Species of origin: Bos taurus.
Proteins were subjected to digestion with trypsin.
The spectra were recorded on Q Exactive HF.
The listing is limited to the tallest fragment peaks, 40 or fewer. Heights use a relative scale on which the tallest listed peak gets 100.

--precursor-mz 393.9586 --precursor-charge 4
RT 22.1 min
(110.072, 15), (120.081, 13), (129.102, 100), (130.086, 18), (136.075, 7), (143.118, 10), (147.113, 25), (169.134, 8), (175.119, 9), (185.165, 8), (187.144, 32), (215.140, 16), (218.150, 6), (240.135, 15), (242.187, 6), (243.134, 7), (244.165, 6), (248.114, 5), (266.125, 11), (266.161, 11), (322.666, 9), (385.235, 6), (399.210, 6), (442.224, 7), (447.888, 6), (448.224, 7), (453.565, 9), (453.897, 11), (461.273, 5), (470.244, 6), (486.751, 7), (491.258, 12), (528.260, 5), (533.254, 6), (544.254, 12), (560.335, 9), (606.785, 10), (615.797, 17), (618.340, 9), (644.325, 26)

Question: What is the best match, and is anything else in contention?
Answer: TLKEEAEKPEEAAK (prob. 99%)

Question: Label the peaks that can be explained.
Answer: 147.113 -> y1 +K | 218.150 -> y2 +A | 644.325 -> y6 | 322.666 -> y6(2+) | 486.751 -> y9(2+) +AEK | 615.797 -> y11(2+) +EE | 453.565 -> y12(3+) +K | 491.258 -> y13(3+) +L | 215.140 -> b2 +TL | 129.102 -> y1-H2O | 130.086 -> y1-NH3 | 606.785 -> y11-H2O(2+) | 187.144 -> a2 | 453.897 -> y12(3+)+i

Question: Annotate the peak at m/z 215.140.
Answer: At m/z 215.140 the ion is b2, which denotes the first 2 residues (TL), charge 1+.

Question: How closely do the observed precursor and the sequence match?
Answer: The calculated m/z comes out at 393.9583, for an error of +0.7 ppm.